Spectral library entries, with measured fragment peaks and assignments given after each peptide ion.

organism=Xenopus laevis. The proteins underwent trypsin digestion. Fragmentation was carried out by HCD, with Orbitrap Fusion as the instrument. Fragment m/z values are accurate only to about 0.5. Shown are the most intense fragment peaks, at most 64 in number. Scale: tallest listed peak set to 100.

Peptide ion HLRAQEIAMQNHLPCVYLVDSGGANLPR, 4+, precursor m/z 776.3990
129.2 5
136.0 44 immonium Y
147.1 4
175.1 6 y1
185.2 6
187.2 4
201.1 8
213.1 5
249.1 6
255.2 6 y2-NH3
272.2 19 y2
273.1 7
300.1 6
328.2 4
368.3 5
385.3 8 y3
386.4 5
461.7 4
468.2 5
477.2 5
499.3 9 y4
500.3 6
515.0 8
548.2 7
570.3 10 y5
576.0 6
582.1 9
614.8 14 b16+++
627.3 21 y6
628.4 9 y6 iso1
669.4 9 b17+++
684.3 35 y7
685.4 14 y7 iso1
701.6 14
715.6 30 b12++
771.6 62
772.5 61
773.3 15
869.3 10 y9-NH3
872.1 20 b15++
872.9 10
886.4 58 y9
887.3 40 y9 iso1
888.4 11
907.7 16
921.7 84 b16++
922.5 44
985.5 21 y10
986.4 13 y10 iso1
989.6 17 y27+++
1003.2 100 b17++
1003.9 64
1004.6 25
1045.7 11
1059.7 35 b18++
1060.5 30
1109.2 5 b19++
1167.5 5
1178.7 4 b10
1179.7 6
1277.3 4
1292.7 5 b11
1542.7 5 b13
1543.6 4 b13 iso1
Reliability: near certain, 99%

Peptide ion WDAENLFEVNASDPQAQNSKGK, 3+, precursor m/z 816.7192
129.1 15 y1-H2O
130.1 26
159.1 75 immonium W
170.1 20
185.1 13
186.0 17
201.1 16
202.1 16
204.1 15 y2
226.1 18
277.1 15
285.0 36
302.1 25 b2
316.1 9
356.0 21
357.1 14
373.1 12 b3
374.1 9
430.2 14
457.2 14
470.3 10
479.2 47 y9++
479.8 24
485.1 12
530.2 10
533.2 16 y5
543.1 16
580.8 10 y11++
599.2 25 b5-NH3
600.2 14
616.1 20 y12++ or b5
617.1 10
661.4 12 y6
672.6 13 y13++
673.4 9
722.5 13 y14++
732.3 29 y7
733.4 14 y7 iso1
754.4 13
787.3 16 y15++
793.8 14
805.7 13
808.0 16
860.6 37 y16++
930.7 21
957.5 100 y9
958.4 57
959.6 16
974.4 29 y18++
988.4 15 b8-NH3
1005.4 12 b8
1021.0 12
1038.6 9 y19++
1044.8 12
1072.5 11 y10
1074.5 21 y20++
1132.0 15
1159.5 19 y11
1160.5 21
1230.6 15 y12
1344.6 20 y13
1345.7 19 y13 iso1
1346.6 10
1443.7 9 y14
Reliability: near certain, 99%

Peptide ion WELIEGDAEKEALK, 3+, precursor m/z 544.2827
129.1 59 y1-H2O
130.0 60
147.1 32 y1
159.0 100 immonium W
170.0 57
199.2 36
215.1 28
227.2 26
243.2 21 y2-NH3
277.2 26
284.1 36
299.0 31
316.0 19 b2
326.6 32
331.6 20
351.3 26
362.2 18
370.2 37
414.2 19
417.6 16
444.1 20
455.1 16
479.1 33
480.5 23
538.7 24
553.1 37
577.4 79 b10-H2O++
602.0 27 y11++
638.4 16
642.4 30
658.5 19 y12++
663.2 20
687.0 37
714.4 15
723.2 36 y13++
739.4 47
740.4 24
761.4 15
788.3 18 y7
835.3 10
854.4 15
855.6 10
860.3 9
874.6 13
885.4 8
925.4 12
926.3 8
943.2 10
960.4 24 y9
961.3 13 y9 iso1
973.4 10
1022.3 14
1023.7 6
1071.4 8 y10-H2O
1073.5 6
1089.5 32 y10
1090.5 14 y10 iso1
1106.5 3
1113.5 5
1126.5 3
1153.5 4 b10-H2O
1204.5 4
1262.1 3
1267.6 5
Reliability: near certain, 99%

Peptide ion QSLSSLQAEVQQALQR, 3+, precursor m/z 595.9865
129.1 73
130.1 28
136.1 43
173.0 34
175.1 51 y1
199.1 21 b2-NH3
201.1 63
240.1 19
244.1 26 y4++
251.1 18
257.0 19
286.1 22 y2-NH3
303.1 32 y2
311.2 36 b3-H2O
357.1 44
363.3 65
372.7 47 b7++ or y6++
399.3 30
416.2 50 b4 or y3
450.2 24
467.2 27
468.3 31
485.4 35
487.2 72 y4
502.8 31
580.3 31
582.9 31
598.3 62 b6-H2O or y5-NH3
615.4 72 y5
616.3 46
633.5 24 y11-H2O++
661.3 15
669.2 13
689.5 15
709.3 21
711.8 24
726.3 61
727.2 36
743.3 100 y6
744.4 61
802.3 19
825.3 15
842.4 73 y7
843.5 24 y7 iso1
848.4 15
864.9 18
923.8 21
926.4 35 b9-H2O
927.5 19 b9-H2O iso1
944.4 19 b9
971.4 24 y8
972.3 27
1016.6 13
1018.0 12
1029.3 12
1042.6 32 y9
1043.6 24
1044.8 13
1122.3 8
1137.7 8
1171.5 7 b11
1252.5 7
1432.2 6
1495.3 8
Reliability: near certain, 99%

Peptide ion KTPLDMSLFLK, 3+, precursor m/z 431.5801
120.2 35 immonium F
129.1 100 y1-H2O
130.0 49
147.1 63 y1
173.1 32
199.1 38
201.2 35
211.1 23
230.2 18 b2
233.2 48
260.2 55 y2
261.2 29
326.1 95
327.1 46
343.0 23
348.1 42
360.2 22
361.1 70
407.2 64 y3
415.3 20
422.2 20 b4-H2O
458.3 21
510.3 17
520.3 50 y4
537.3 25 b5-H2O
555.2 57 b5
561.4 15
580.1 14
607.3 73 y5
608.4 14 y5 iso1
611.4 6
668.3 6 b6-H2O
688.3 10
689.3 7
718.4 5
720.4 9
738.4 17 y6
739.3 5 y6 iso1
755.3 7 b7-H2O
791.4 9
829.3 3
834.6 4
835.4 7 y7-H2O
853.4 11 y7
865.1 3
886.5 3 b8
928.1 1
948.5 2
952.3 1
954.4 2
966.5 1 y8
967.3 1
1047.4 2
Reliability: near certain, 99%